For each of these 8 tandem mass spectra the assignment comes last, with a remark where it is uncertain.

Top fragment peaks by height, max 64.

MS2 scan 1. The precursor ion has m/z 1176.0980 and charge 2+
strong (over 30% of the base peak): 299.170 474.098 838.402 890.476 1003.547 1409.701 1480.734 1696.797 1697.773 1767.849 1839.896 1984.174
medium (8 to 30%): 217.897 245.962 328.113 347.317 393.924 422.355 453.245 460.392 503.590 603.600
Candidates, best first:
  INALTAASEAAC[Cysteinyl]LIVSVDETIK (40%)
Interpreted peaks: 299.170 = b(3), 890.476 = y(8), 1003.547 = y(9), 1409.701 = y(12), 1480.734 = y(13), 1696.797 = y(15), 1767.849 = y(16)

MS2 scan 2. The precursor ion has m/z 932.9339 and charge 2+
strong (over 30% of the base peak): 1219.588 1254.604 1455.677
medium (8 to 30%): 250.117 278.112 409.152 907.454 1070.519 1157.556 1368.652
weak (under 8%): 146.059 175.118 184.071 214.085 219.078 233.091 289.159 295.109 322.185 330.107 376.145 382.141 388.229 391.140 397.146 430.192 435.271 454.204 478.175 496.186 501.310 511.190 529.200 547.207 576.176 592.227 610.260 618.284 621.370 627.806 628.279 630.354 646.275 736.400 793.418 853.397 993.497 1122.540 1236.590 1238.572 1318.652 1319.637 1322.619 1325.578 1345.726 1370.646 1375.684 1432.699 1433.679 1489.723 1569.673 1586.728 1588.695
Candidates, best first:
  SSGGSGGGVPEQEDSVLFR (99%)
Monoisotopic mass: 1863.8599 Da
Intensity explained: 28%
Organism: Homo sapiens
Interpreted peaks: 175.118 = y(1), 214.085 = b(3)-H2O, 322.185 = y(2), 376.145 = b(5), 435.271 = y(3), 529.200 = b(8)-H2O, 547.207 = b(8), 618.284 = a(9), 621.370 = y(5), 646.275 = b(9), 736.400 = y(6), 993.497 = y(8), 1122.540 = y(9), 1219.588 = y(10), 1318.652 = y(11), 1375.684 = y(12), 1432.699 = y(13), 1489.723 = y(14)

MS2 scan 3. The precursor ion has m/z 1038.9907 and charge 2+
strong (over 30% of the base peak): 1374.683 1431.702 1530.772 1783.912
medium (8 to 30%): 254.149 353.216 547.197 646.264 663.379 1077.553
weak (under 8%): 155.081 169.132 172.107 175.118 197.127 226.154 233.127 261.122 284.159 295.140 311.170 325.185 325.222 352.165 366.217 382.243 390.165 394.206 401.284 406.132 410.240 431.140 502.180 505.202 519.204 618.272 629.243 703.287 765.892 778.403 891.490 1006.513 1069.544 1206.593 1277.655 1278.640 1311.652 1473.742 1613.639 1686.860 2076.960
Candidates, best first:
  C[Cysteinyl]APGVVGPAEADIDFDIIR (85%)
Monoisotopic mass: 2075.9656 Da
Intensity explained: 86%
Organism: Homo sapiens
Interpreted peaks: 155.081 = int PG, 175.118 = y(1), 254.149 = int PGV, 325.185 = int APGV, 353.216 = int PGVV, 401.284 = y(3), 410.240 = int PGVVG, 519.204 = a(5), 547.197 = b(5), 618.272 = a(6), 646.264 = b(6), 663.379 = y(5), 703.287 = b(7), 765.892 = y(14)^2, 778.403 = y(6), 891.490 = y(7), 1006.513 = y(8), 1077.553 = y(9), 1206.593 = y(10), 1374.683 = y(12), 1431.702 = y(13), 1530.772 = y(14), 1686.860 = y(16), 1783.912 = y(17), 2076.960 = parent

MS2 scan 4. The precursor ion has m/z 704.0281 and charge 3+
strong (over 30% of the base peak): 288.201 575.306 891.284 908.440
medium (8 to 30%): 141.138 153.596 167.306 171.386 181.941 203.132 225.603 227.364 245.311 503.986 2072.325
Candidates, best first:
  AATIEDILDFLGEFATDIR (60%)
Interpreted peaks: 288.201 = y(2), 575.306 = y(5), 908.440 = y(8)

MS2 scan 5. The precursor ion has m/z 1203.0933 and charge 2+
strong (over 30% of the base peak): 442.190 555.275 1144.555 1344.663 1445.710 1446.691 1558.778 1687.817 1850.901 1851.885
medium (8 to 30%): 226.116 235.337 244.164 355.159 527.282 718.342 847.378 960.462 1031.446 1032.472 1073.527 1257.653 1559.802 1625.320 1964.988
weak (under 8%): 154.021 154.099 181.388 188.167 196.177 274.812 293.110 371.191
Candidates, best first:
  SPQELYELTSLICE[Dehydrated]LM[Oxidation]PCLPK (35%)
Interpreted peaks: 226.116 = int PQ, 244.164 = y(2), 293.110 = int YE, 355.159 = int PQE, 371.191 = int QEL, 442.190 = b(4), 527.282 = a(5), 555.275 = b(5), 718.342 = b(6), 847.378 = b(7), 960.462 = b(8), 1144.555 = y(10), 1344.663 = y(12), 1445.710 = y(13), 1850.901 = y(16)

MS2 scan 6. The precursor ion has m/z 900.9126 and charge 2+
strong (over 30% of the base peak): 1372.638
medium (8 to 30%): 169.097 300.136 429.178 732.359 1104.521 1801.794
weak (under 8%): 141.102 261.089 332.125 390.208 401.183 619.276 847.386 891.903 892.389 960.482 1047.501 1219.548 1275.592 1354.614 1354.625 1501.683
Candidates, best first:
  PAMEPGNGSLDLGGDSAGR (99%)
Monoisotopic mass: 1799.8108 Da
Intensity explained: 88%
Organism: Homo sapiens
Interpreted peaks: 141.102 = a(2), 169.097 = b(2), 261.089 = int ME, 300.136 = b(3), 332.125 = int AME, 390.208 = y(4), 401.183 = a(4), 429.178 = b(4), 619.276 = y(7), 732.359 = y(8), 847.386 = y(9), 891.903 = parent-H2O^2, 892.389 = parent-NH3^2, 1047.501 = y(11), 1104.521 = y(12), 1275.592 = y(14), 1354.625 = y(15)-H2O, 1372.638 = y(15), 1501.683 = y(16)

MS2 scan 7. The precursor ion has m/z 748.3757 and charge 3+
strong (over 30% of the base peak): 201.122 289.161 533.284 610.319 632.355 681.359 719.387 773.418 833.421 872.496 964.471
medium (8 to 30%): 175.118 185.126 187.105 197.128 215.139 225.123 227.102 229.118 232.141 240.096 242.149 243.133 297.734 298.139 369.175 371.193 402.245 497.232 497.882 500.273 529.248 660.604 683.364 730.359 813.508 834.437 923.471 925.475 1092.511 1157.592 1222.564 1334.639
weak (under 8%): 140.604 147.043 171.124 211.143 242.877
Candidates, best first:
  EVPEAAQLALEQMNSVMLGGR (99%)
Monoisotopic mass: 2242.1086 Da
Intensity explained: 68%
Organism: Homo sapiens
Interpreted peaks: 175.118 = y(1), 185.126 = int LA, 197.128 = int VP, 201.122 = a(2), 215.139 = int LE-CO, 225.123 = int LE-H2O, 227.102 = int PE, 229.118 = b(2), 232.141 = y(2), 242.149 = int QL, 243.133 = int LE, 289.161 = y(3), 298.139 = int PEA, 369.175 = int PEAA, 371.193 = int LEQ, 402.245 = y(4), 497.232 = int PEAAQ, 533.284 = y(5), 610.319 = int PEAAQL, 632.355 = y(6), 719.387 = y(7), 833.421 = y(8), 964.471 = y(9), 1092.511 = y(10), 1334.639 = y(12)

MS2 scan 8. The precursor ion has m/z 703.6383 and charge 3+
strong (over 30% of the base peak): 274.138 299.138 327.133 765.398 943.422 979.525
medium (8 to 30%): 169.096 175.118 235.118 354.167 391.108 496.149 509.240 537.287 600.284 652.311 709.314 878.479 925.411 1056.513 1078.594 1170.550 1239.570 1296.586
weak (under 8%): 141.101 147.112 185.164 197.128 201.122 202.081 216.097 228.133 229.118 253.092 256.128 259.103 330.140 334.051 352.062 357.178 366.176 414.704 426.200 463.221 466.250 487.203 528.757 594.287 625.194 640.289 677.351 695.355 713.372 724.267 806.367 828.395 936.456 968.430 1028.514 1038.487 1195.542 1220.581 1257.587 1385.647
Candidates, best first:
  HPHDIIDDINSGAVEC[Cysteinyl]PAS (90%)
Monoisotopic mass: 2107.8939 Da
Intensity explained: 58%
Organism: Homo sapiens
Interpreted peaks: 141.101 = int PA-CO, 169.096 = int PA, 201.122 = int DI-CO, 202.081 = int NS, 216.097 = int SGA, 228.133 = int IN, 229.118 = int DI, 235.118 = b(2), 253.092 = int HD, 256.128 = y(3)-H2O, 259.103 = int NSG, 274.138 = y(3), 330.140 = int NSGA, 334.051 = int EC[Cysteinyl]-H2O, 352.062 = int EC[Cysteinyl], 354.167 = b(3)-H2O, 357.178 = int GAVE, 366.176 = int HDI, 391.108 = int C[Cysteinyl]PA, 414.704 = b(7)^2, 487.203 = b(4), 496.149 = y(4), 528.757 = b(9)^2, 600.284 = b(5), 625.194 = y(5), 695.355 = b(6)-H2O, 713.372 = b(6), 724.267 = y(6), 828.395 = b(7), 925.411 = b(8)-H2O, 943.422 = b(8), 1028.514 = a(9), 1038.487 = b(9)-H2O, 1056.513 = b(9), 1170.550 = b(10), 1239.570 = b(11)-H2O, 1257.587 = b(11), 1296.586 = b(12)-H2O, 1385.647 = b(13)

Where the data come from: The sample comes from Homo sapiens. Proteins were cut into peptides with trypsin. Instrument for these spectra: Q Exactive. Fragments with a clear isotope pattern were recalculated as singly charged ions.